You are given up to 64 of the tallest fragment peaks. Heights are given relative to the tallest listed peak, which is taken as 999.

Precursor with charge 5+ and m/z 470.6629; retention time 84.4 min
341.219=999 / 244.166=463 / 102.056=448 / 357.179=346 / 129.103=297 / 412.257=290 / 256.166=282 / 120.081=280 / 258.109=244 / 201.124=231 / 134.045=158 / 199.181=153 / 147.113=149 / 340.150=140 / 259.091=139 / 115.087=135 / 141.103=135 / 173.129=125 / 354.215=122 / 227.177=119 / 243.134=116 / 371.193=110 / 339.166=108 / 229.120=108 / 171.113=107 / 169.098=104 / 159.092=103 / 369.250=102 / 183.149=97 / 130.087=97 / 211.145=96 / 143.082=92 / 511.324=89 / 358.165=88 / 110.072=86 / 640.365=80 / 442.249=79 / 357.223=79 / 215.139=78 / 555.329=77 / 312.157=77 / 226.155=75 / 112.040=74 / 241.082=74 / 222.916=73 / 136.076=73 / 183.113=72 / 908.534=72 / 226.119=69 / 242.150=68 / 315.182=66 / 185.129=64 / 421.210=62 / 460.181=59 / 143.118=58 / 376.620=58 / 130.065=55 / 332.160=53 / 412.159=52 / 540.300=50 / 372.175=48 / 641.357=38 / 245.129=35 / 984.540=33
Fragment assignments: 147.113 y1 | 244.166 y2 | 341.219 y3 | 171.113 y3^2 | 412.257 y4 | 511.324 y5 | 640.365 y6 | 442.249 y20^5 | 143.082 b2 | 256.166 b3 | 369.250 b4 | 555.329 b5 | 908.534 b9 | 129.103 y1-18 | 130.087 y1-17 | 226.155 y2-18 | 115.087 a2 | 226.119 int. PGA | 332.160 int. PFS | 354.215 int. KPGA | 372.175 int. IEE | 102.056 E immonium | 120.081 F immonium | 159.092 W immonium
Possible sequences:
1. AAILWKPGAPFSIEEVEVAPPK [0.99]
Bonds covered: 11 of 21
Protein's organism: Homo sapiens
Stretches of unproven order: K6-A9, P10-V16

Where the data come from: The origin of the sample is Homo sapiens. Experimental condition: material: liver tissue; method: LC-MS/MS, Q Exactive HF. enzyme=trypsin. The experiment used HCD for fragmentation.